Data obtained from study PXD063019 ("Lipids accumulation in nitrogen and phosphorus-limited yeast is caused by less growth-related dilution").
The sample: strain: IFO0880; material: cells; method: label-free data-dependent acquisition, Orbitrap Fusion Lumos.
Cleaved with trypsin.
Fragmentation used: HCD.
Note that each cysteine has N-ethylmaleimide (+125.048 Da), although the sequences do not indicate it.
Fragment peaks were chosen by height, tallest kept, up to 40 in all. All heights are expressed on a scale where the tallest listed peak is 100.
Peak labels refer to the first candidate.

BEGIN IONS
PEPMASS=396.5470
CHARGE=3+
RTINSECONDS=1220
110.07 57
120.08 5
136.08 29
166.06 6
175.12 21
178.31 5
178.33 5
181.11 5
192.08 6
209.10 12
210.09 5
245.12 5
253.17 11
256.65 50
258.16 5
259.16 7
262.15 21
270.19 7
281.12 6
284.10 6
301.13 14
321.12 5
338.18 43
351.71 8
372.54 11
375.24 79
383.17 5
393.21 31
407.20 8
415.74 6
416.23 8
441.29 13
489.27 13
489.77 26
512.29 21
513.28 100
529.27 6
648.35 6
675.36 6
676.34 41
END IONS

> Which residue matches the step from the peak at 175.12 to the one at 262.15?
The observed gap, 87.03, agrees with the residue mass of serine (S), 87.03.

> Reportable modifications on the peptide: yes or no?
Modifications to report: none.

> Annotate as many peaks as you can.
{"175.12": "y1", "262.15": "y2", "375.24": "y3", "512.29": "y4", "256.65": "y4^2", "675.36": "y5", "338.18": "y5^2", "270.19": "b2", "513.28": "b4", "676.34": "b5", "407.20": "b6^2", "245.12": "y2-17", "529.27": "y8-17^2", "253.17": "b2-17", "648.35": "a5", "301.13": "int(YH)", "110.07": "immonium H", "136.08": "immonium Y"}

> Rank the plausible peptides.
LRQDYHLSR, secure

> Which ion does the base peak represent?
Peak m/z 513.28 -> b4: the first 4 residues (LRQD), charge 1+.

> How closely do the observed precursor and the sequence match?
The computed m/z is 396.5475; the error is therefore -1.3 ppm.

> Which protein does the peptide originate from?
Anaphase-promoting complex subunit 5 (FGENESH: predicted gene_3.402, A0A0K3CC12, Rhodotorula toruloides), residues 178 to 186; number of other genes with the same peptide: 1.

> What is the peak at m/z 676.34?
Ion b5 is the peak at m/z 676.34: the first 5 residues (LRQDY), charge 1+.